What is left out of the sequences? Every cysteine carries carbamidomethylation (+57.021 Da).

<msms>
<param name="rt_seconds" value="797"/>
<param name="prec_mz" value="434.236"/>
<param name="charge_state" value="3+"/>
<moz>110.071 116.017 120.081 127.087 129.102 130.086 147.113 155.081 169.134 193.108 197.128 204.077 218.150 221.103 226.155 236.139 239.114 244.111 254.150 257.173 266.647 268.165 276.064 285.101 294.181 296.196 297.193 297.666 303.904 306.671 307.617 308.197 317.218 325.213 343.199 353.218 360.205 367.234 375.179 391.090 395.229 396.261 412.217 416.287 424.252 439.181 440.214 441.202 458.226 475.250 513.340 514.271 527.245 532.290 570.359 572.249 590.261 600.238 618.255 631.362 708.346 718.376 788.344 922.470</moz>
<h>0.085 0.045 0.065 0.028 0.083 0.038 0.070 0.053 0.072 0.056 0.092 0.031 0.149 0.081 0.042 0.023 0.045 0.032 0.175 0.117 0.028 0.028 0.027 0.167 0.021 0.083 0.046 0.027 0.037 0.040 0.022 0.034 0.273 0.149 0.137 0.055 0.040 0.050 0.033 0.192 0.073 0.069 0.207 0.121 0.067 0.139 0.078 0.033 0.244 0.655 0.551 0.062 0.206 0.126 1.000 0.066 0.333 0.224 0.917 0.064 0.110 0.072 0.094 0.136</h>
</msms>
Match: KVDDCIGPVVAK (very strong, 99%)
Mods: only the fixed ones
Theoretical neutral mass: 1299.6857 Da
Intensity explained: 62%
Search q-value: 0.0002
Neutral mass: 1299.686 Da
Order not fixed by the main ion series: K1-D3
Fragment matches:
int GP-CO	127.087
y1-H2O	129.102
y1-NH3	130.086
y1	147.113
int GP	155.081
int PV-CO	169.134
int PV	197.128
y2	218.150
b4-NH3 2+	221.103
int GPV	254.150
y5 2+	257.173
int IGP	268.165
int DC	276.064
int PVV	296.196
y3	317.218
b3	343.199
int GPVV	353.218
int IGPV	367.234
int DDC	391.090
y4	416.287
b4-H2O	440.214
b4-NH3	441.202
b4	458.226
y5	513.340
y6	570.359
a5	590.261
b5-H2O	600.238
b5	618.255

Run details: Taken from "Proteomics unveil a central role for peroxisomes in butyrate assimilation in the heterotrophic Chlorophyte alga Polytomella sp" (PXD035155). Species sampled: Polytomella sp. SAG 198.80. Sample details: strain: SAG 198.80; material: cells; medium: HBP medium with butyrate (1 gC/L); time: exponential growth phase. Protein cleavage by trypsin. The peptides were measured on Q Exactive HF.